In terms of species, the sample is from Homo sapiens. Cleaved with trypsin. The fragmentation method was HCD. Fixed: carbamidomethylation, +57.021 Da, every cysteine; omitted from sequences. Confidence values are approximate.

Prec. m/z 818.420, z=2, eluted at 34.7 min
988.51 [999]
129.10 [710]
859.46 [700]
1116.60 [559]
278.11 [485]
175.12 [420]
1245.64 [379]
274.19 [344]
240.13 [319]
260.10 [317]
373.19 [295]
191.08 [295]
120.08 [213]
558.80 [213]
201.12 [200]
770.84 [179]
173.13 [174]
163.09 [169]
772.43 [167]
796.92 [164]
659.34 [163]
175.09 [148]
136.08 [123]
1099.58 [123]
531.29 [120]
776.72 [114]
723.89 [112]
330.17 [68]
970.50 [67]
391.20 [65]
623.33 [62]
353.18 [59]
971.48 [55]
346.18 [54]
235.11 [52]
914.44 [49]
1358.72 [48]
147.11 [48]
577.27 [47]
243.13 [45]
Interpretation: (carb)-FSLEKESLQQEVR, 99%
Calculated mass: 1634.8264 Da
Neutral mass: 1634.825 Da
Peak identities: 120.08 imm F | 163.09 a1 | 173.13 SL-CO internal | 175.12 y1 | 191.08 b1 | 201.12 SL internal | 243.13 LE internal | 260.10 b2-H2O | 274.19 y2 | 278.11 b2 | 373.19 b3-H2O | 391.20 b3 | 531.29 y4 | 558.80 y9^2 | 623.33 y10^2 | 659.34 y5 | 772.43 y6 | 859.46 y7 | 970.50 y8-H2O | 971.48 y8-NH3 | 988.51 y8 | 1099.58 y9-NH3 | 1116.60 y9 | 1245.64 y10 | 1358.72 y11